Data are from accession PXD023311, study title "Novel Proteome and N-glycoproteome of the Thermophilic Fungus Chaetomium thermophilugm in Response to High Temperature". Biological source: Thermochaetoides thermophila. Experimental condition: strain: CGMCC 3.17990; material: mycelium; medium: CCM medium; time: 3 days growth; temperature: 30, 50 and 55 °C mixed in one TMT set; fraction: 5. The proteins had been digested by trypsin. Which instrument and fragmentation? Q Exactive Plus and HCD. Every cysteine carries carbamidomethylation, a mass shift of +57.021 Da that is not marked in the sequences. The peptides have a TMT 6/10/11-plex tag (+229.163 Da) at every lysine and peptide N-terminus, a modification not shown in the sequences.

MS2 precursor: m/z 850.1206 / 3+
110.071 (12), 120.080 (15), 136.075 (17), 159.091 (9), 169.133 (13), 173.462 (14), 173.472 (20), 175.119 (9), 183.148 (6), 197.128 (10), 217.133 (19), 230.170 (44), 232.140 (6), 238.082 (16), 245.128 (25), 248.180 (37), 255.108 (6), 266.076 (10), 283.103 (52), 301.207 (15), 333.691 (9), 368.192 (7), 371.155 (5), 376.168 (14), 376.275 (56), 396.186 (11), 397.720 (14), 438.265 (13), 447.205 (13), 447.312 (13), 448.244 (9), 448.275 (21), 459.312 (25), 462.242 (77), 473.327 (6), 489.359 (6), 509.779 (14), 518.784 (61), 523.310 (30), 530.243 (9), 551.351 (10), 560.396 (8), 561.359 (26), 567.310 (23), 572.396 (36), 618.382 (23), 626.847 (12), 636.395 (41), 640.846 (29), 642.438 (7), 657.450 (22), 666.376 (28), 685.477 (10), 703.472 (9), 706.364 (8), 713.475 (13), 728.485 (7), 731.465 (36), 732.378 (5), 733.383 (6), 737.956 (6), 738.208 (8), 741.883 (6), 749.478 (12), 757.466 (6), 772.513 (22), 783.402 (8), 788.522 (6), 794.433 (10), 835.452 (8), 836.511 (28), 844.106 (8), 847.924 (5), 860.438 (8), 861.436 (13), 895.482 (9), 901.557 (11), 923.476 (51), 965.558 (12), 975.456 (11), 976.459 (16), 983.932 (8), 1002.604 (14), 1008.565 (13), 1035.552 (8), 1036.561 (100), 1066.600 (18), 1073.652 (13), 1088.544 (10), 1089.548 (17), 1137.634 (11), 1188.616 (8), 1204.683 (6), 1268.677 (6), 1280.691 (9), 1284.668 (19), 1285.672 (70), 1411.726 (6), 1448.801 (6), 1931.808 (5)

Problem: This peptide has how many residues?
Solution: It contains 18 residues.

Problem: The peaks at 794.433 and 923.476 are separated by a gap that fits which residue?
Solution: The distance between the peaks is 129.043, which fits the residue mass of glutamate (E), 129.043.

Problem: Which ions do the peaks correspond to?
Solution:
376.275 y1 +K
523.310 y2 +M[Oxidation]
636.395 y3 +L
749.478 y4 +I
836.511 y5 +S
965.558 y6 +E
1066.600 y7 +T
1137.634 y8 +A
1268.677 y9 +M
301.207 b1 +A
438.265 b2 +H
551.351 b3 +I
666.376 b4 +D
333.691 b4(2+)
794.433 b5 +Q
397.720 b5(2+)
923.476 b6 +E
462.242 b6(2+)
1036.561 b7 +L
518.784 b7(2+)
567.310 b8(2+) +P
1280.691 b9 +F
640.846 b9(2+)
1411.726 b10 +M
706.364 b10(2+)
741.883 b11(2+) +A
459.312 y2-CH4SO
572.396 y3-CH4SO
618.382 y3-H2O
685.477 y4-CH4SO
731.465 y4-H2O
772.513 y5-CH4SO
901.557 y6-CH4SO
1002.604 y7-CH4SO
1204.683 y9-CH4SO
1448.801 y11-CH4SO
509.779 b7-H2O(2+)
783.402 b12-H2O(2+)
847.924 b13-H2O(2+)
895.482 a6
1008.565 a7
217.133 internal-PF-CO
245.128 internal-PF
376.168 internal-PFM
447.205 internal-PFMA
110.071 immonium H
120.080 immonium F
230.170 tag ion

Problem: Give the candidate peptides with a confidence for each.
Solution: AHIDQELPFMATESILM[Oxidation]K
How sure: confident
Alternatives: nothing close

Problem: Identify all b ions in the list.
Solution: b1, b2, b3, b4, b5, b6, b7, b8, b9, b10 and b11.